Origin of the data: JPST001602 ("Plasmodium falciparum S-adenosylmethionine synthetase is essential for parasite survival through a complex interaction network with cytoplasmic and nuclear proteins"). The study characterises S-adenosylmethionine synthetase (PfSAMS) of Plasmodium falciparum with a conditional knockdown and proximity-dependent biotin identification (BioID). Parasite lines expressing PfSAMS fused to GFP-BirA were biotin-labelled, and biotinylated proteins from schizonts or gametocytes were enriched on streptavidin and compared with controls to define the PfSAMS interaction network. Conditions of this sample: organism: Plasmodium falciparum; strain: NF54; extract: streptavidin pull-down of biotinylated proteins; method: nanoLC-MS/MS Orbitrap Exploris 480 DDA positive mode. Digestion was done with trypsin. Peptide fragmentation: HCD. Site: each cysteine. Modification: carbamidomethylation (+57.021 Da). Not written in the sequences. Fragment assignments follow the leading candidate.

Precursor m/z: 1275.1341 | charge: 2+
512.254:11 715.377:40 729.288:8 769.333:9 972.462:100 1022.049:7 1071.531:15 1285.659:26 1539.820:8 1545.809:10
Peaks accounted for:
715.377  y6
972.462  y8
1071.531  y9
1285.659  y11
1545.809  y13
769.333  internal PCPWLD
Best match: AGPNTNSSQFFITLVPCPWLDGK - low, 60%